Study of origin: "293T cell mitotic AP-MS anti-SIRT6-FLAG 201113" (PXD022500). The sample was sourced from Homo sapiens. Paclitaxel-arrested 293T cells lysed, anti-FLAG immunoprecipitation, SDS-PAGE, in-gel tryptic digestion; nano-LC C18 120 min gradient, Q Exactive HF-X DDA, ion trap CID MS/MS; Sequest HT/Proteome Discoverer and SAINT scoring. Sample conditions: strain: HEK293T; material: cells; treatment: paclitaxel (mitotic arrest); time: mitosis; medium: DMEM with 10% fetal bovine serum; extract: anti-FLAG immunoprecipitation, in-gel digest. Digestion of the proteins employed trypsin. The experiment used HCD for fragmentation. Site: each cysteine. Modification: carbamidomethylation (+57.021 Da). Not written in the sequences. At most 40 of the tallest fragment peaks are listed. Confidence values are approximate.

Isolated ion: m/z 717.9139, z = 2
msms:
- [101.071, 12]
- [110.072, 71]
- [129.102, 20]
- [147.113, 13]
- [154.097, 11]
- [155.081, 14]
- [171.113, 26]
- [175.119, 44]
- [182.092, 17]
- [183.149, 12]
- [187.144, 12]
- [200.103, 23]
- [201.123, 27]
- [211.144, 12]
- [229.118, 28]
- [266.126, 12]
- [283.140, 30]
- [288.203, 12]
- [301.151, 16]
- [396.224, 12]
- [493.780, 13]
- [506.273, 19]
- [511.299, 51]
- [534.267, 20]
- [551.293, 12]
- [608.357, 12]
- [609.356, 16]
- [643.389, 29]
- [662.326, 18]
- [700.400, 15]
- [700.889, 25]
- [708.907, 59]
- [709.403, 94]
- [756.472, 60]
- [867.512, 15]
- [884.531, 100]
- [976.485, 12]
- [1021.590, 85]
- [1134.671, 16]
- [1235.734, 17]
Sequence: QATLHQLNQILR (secure)
Mods: none
Calculated mass: 1433.8103 Da
Mass error: +2.1 ppm
Share of listed intensity explained: 74%
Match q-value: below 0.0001
Protein: Mediator of RNA polymerase II transcription subunit 14 (MED14, O60244)
Residues: 189-200
Taxon: Homo sapiens
Observed mass: 1433.813 Da
Assignments: 884.531 is y7; 709.403 is p-NH3(2+); 1021.590 is y8; 110.072 is Imm-H; 756.472 is y6; 708.907 is p-H2O(2+); 511.299 is y8(2+); 175.119 is y1; 283.140 is b3-H2O; 643.389 is y5; 200.103 is b2; 534.267 is b5-NH3; 662.326 is b6-NH3; 182.092 is b2-H2O; 1134.671 is y9; 609.356 is y10-H2O(2+); 301.151 is b3; 867.512 is y7-NH3; 396.224 is b4-H2O; 288.203 is y2; 551.293 is b5; 101.071 is a1; 266.126 is internal HQ